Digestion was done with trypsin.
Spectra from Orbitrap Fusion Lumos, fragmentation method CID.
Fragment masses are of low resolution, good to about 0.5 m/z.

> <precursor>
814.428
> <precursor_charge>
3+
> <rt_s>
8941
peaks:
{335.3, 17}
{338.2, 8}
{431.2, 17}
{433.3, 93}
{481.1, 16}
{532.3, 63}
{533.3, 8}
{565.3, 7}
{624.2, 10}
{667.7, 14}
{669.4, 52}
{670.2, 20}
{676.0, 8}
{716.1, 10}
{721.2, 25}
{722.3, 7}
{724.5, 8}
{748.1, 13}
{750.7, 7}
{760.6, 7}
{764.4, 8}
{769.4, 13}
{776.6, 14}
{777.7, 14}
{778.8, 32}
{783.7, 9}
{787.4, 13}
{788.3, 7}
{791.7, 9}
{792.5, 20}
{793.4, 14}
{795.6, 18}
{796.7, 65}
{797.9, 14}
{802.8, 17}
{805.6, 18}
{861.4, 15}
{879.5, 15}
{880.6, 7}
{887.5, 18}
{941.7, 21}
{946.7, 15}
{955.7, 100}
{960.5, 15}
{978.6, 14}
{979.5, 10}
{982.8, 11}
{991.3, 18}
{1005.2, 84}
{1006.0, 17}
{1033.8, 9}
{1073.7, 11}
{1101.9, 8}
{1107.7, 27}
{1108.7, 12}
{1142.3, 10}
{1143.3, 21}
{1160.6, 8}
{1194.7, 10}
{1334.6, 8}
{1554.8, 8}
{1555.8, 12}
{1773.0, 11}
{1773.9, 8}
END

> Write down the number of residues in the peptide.
20 amino acid residues.

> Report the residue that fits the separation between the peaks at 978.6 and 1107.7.
The gap equals 129.1 and corresponds to glutamate (E), which has a residue mass of 129.0.

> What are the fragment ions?
433.3 y2
532.3 y3
669.4 y4
335.3 y4++
887.5 y6
1073.7 y8
1160.6 y9
624.2 y10++
1334.6 y11
667.7 y11++
982.8 y18++
565.3 b3
721.2 b5
792.5 b6
879.5 b7
978.6 b8
1107.7 b9
1194.7 b10
1554.8 b14
777.7 b14++
1773.0 b16
955.7 b17++
1005.2 b18++
1033.8 b19++
960.5 b8-H2O
676.0 b12-H2O++
946.7 b17-H2O++
764.4 a6
861.4 b7-H2O or y15++
533.3 y3 isotope
670.2 y4 isotope
722.3 b5 isotope
880.6 b7 isotope
979.5 b8 isotope
1108.7 b9 isotope
1773.9 b16 isotope

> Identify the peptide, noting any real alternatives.
(+229.16)-TFSGVASVESSSGEAFHVGK(+229.16)
How sure: almost certain, 99%

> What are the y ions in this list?
y2, y3, y4, y6, y8, y9, y10, y11 and y18.

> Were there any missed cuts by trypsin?
Missed sites: 0.

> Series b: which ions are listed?
b3, b5, b6, b7, b8, b9, b10, b14, b16, b17, b18 and b19.

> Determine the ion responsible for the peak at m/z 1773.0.
m/z 1773.0, ion b16, the first 16 residues (TFSGVASVESSSGEAF), charge 1+.